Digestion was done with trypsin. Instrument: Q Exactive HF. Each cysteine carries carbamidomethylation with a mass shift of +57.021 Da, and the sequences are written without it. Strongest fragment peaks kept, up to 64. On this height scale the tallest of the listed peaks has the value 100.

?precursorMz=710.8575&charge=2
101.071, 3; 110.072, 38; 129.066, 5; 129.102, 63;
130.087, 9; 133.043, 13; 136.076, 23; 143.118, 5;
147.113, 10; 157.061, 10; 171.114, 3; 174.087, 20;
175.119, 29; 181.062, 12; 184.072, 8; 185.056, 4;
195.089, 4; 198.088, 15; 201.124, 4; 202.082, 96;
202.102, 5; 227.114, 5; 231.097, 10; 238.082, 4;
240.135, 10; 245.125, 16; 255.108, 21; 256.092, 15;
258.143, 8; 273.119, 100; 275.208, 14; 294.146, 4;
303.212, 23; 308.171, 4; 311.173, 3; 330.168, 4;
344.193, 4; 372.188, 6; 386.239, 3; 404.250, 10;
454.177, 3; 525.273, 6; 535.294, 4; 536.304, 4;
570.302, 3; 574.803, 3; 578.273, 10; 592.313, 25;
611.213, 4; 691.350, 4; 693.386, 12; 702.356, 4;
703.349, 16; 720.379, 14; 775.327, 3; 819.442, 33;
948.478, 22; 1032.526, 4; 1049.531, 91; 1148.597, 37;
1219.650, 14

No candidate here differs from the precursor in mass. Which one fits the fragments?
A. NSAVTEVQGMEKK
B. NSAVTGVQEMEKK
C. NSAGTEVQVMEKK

A fits best. Counting the matched b and y ions gives 16 for A, 13 for B and 9 for C.

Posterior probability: 99%
Marked peaks: 101.071: immonium Q; 129.102: y1-H2O; 130.087: y1-NH3; 143.118: internal AV-CO; 147.113: y1; 171.114: internal AV; 174.087: a2; 184.072: b2-H2O; 185.056: b2-NH3; 201.124: internal VT; 202.082: b2; 231.097: internal TE; 240.135: internal EK-H2O; 245.125: a3; 255.108: b3-H2O; 256.092: b3-NH3; 258.143: internal EK; 273.119: b3; 275.208: y2; 330.168: internal VTE; 344.193: a4; 372.188: b4; 386.239: y3-H2O; 404.250: y3; 525.273: y9 2+; 535.294: y4; 574.803: y10 2+; 592.313: y5; 703.349: y6-NH3; 720.379: y6; 819.442: y7; 948.478: y8; 1049.531: y9; 1148.597: y10; 1219.650: y11